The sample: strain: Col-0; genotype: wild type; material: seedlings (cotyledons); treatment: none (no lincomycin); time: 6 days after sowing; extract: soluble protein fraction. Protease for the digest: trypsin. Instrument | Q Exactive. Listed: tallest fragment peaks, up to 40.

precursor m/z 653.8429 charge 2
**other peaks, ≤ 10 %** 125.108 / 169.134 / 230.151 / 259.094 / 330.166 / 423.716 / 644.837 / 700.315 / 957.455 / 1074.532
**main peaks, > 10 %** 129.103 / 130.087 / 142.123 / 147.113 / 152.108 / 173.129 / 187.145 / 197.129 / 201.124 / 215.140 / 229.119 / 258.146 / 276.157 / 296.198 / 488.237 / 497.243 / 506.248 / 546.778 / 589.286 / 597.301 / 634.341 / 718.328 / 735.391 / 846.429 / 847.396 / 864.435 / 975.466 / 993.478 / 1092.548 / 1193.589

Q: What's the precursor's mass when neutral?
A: (m/z − 1.00728) × 2 = 1305.671 Da.

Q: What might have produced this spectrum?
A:
#1 LTVEETKTEEK, almost certain

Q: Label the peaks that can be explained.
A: 993.478 = y8; 1092.548 = y9; 864.435 = y7; 187.145 = a2; 215.140 = b2; 735.391 = y6; 173.129 = int TV-CO; 546.778 = y9++; 197.129 = b2-H2O; 201.124 = int TV; 296.198 = b3-H2O; 597.301 = y10++; 506.248 = y4; 129.103 = y1-H2O; 488.237 = y4-H2O; 975.466 = y8-H2O; 276.157 = y2; 229.119 = int VE; 258.146 = y2-H2O; 147.113 = y1; 497.243 = y8++; 634.341 = y5; 1193.589 = y10; 130.087 = y1-NH3; 846.429 = y7-H2O; 230.151 = int TK; 644.837 = p-H2O++; 259.094 = int EE; 330.166 = int TVE; 423.716 = y7-H2O++; 1074.532 = y9-H2O

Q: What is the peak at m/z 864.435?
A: The peak at m/z 864.435 is the ion y7, which here means the last 7 residues (ETKTEEK), charge 1+.

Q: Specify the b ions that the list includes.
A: b2.

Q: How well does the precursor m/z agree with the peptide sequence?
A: The m/z calculates to 653.8405, so the error is +3.7 ppm.